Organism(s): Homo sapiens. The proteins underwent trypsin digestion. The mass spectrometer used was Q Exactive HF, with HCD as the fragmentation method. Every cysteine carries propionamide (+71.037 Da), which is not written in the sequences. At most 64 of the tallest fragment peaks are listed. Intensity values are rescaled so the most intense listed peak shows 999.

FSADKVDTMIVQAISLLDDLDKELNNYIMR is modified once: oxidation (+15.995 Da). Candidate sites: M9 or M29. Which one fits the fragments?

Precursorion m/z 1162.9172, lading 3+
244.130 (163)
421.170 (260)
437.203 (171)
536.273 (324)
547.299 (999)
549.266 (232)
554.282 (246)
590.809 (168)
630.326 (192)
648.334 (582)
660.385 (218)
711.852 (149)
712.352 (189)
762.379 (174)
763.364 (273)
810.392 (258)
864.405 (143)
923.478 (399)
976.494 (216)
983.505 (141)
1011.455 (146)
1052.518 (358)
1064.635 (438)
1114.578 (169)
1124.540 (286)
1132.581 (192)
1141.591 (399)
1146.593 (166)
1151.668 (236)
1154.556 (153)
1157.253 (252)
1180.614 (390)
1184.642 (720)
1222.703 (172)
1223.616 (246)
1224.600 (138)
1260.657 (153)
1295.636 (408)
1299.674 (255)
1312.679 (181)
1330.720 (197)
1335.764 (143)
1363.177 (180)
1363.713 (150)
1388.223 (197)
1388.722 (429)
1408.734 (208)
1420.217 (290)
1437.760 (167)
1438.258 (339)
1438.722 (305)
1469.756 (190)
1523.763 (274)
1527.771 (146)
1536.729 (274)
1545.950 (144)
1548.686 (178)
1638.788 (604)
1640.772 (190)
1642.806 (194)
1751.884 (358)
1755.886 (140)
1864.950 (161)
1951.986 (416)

The modification sits at M9, so the peptide is FSADKVDTM[Oxidation]IVQAISLLDDLDKELNNYIMR. Looking at y10 at 1295.636, y13 at 1638.788 and y16 at 1951.986, the match is with M9, not with M29.

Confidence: 99%
Assignments: y6 = 810.392 | y7 = 923.478 | y8 = 1052.518 | y9 = 1180.614 | y9^2 = 590.809 | y10 = 1295.636 | y11 = 1408.734 | y12 = 1523.763 | y12^2 = 762.379 | y13 = 1638.788 | y14 = 1751.884 | y15 = 1864.950 | y16 = 1951.986 | y16^2 = 976.494 | y19^2 = 1132.581 | y24^2 = 1420.217 | y25^2 = 1469.756 | b4 = 421.170 | b5 = 549.266 | b6 = 648.334 | b7 = 763.364 | b8 = 864.405 | b9 = 1011.455 | b10 = 1124.540 | b11 = 1223.616 | b13^2 = 711.852 | y24-CH4SO^2 = 1388.223 | y25-CH4SO^2 = 1437.760 | b6-H2O = 630.326 | prec-CH4SO^3 = 1141.591 | prec-NH3^3 = 1157.253 | DK internal = 244.130 | b13^2 isotope = 712.352 | y24-CH4SO^2 isotope = 1388.722 | y25-CH4SO^2 isotope = 1438.258